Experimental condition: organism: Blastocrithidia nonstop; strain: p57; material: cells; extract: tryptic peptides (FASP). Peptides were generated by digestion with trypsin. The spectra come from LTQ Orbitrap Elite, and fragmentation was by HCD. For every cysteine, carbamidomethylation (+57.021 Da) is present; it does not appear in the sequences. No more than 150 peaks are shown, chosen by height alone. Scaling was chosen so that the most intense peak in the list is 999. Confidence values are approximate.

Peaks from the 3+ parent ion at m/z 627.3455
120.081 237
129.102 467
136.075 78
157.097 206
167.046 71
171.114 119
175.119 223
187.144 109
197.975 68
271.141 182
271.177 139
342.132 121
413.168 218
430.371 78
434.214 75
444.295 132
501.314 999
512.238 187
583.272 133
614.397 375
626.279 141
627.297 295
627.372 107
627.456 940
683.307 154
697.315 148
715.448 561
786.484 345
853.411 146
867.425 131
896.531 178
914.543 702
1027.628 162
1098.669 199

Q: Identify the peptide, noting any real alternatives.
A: GVNPDEAVALGAATLGGVLR
Confidence in the match: 99%

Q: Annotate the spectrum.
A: a(2) at 129.102, b(2) at 157.097, int. AV at 171.114, y(1) at 175.119, b(3) at 271.141, y(2)-NH3 at 271.177, int. PDE at 342.132, int. PDEA at 413.168, y(4) at 444.295, y(5) at 501.314, int. PDEAV at 512.238, int. PDEAVA at 583.272, y(6) at 614.397, b(7) at 683.307, y(7) at 715.448, y(8) at 786.484, b(9) at 853.411, y(10)-H2O at 896.531, y(10) at 914.543, y(11) at 1027.628, y(12) at 1098.669

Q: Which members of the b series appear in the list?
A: b2, b3, b7 and b9.

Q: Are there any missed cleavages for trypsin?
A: No.

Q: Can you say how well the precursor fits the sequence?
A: The theoretical m/z is 627.3461, which gives an error of -0.9 ppm.

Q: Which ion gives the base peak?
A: The peak at m/z 501.314 comes from y(5), that is, the last 5 residues (GGVLR), charge 1+.